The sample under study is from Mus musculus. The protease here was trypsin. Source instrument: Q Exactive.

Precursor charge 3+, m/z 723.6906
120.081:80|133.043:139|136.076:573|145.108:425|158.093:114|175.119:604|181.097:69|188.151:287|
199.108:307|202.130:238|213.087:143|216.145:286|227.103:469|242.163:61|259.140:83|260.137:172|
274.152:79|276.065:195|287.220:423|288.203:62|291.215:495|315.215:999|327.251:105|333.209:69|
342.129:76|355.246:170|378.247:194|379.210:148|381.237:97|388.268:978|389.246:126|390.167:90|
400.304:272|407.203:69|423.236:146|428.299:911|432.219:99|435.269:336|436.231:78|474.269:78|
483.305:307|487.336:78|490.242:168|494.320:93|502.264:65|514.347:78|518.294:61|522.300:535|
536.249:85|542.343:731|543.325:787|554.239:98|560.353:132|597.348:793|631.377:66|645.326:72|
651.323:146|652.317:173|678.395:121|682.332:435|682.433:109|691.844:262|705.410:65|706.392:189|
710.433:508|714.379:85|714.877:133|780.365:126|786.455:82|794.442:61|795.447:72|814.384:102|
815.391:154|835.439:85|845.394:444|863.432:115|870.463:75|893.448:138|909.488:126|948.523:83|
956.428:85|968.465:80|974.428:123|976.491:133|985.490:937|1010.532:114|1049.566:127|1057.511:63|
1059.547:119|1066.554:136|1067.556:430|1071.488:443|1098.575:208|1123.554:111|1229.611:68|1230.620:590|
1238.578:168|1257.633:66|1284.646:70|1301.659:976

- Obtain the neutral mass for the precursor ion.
  The calculation (m/z − 1.00728) × 3 returns 2168.050 Da.

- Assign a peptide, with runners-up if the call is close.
  (itraq4)-PIQNIC(cam)DLPEYC(cam)SGSK(itraq4), probability 99%

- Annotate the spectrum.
  * 133.043 = immonium C(cam)
* 136.076 = immonium Y
* 145.108 = tag ion
* 242.163 = b1
* 291.215 = y1
* 327.251 = a2
* 355.246 = b2
* 378.247 = y2
* 390.167 = internal PEY
* 435.269 = y3
* 483.305 = b3
* 522.300 = y4
* 536.249 = y8 2+
* 597.348 = b4
* 682.332 = y5
* 682.433 = a5
* 710.433 = b5
* 845.394 = y6
* 870.463 = b6
* 956.428 = y7-H2O
* 968.465 = b7-NH3
* 985.490 = b7
* 1071.488 = y8
* 1098.575 = b8

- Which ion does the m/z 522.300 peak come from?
  The m/z 522.300 peak is y4, meaning the last 4 residues (SGSK), charge 1+.